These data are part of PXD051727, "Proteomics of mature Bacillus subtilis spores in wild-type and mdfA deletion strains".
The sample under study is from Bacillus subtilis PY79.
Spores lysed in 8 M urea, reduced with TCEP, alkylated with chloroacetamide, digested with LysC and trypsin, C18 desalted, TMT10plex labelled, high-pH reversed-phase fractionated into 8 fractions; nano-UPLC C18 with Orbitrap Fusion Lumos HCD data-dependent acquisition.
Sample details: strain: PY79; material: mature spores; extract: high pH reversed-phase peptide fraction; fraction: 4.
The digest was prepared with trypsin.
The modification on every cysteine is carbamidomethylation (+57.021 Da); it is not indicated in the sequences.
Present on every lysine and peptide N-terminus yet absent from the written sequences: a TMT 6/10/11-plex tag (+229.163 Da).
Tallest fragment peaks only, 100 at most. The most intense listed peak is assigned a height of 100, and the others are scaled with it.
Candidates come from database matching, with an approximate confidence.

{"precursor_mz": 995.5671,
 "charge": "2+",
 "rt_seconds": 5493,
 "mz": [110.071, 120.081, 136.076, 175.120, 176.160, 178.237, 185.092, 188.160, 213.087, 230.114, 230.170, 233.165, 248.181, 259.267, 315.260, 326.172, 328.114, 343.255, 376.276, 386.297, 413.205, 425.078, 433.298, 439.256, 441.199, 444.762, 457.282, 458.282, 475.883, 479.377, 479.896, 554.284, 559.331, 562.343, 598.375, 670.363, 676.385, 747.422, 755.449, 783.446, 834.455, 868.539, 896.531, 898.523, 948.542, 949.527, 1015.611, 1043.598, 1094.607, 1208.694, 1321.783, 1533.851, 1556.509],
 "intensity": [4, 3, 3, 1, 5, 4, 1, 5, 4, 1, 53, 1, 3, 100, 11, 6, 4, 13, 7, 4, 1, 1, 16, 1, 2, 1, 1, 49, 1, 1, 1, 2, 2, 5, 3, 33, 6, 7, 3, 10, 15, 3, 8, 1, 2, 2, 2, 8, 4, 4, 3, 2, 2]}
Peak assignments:
- 376.276: y1 +K
- 433.298: y2 +G
- 562.343: y3 +E
- 676.385: y4 +N
- 747.422: y5 +A
- 834.455: y6 +S
- 1094.607: y8 +FI
- 343.255: b1 +I
- 458.282: b2 +D
- 670.363: b4 +PD
- 783.446: b5 +I
- 896.531: b6 +L
- 1043.598: b7 +F
- 315.260: a1
- 755.449: a5
- 868.539: a6
- 1015.611: a7
- 185.092: int DP-28
- 213.087: int DP
- 326.172: int PDI
- 328.114: int DPD
- 439.256: int PDIL
- 441.199: int DPDI
- 120.081: F immonium
- 230.170: whole tag
Best hit: IDPDILFISANEGK (prob. 99%)
Mods: only the fixed ones
Molecular formula: C85[13C]8H150N18[15N]2O27
Calculated monoisotopic mass: 1989.1188 Da
Error: +0.4 ppm
Matched intensity: 63%
Cleavages seen: 12 of 13
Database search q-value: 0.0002
Protein: Fe(3+)-citrate-binding protein YfmC (yfmC, O34348)
Measured neutral mass: 1989.120 Da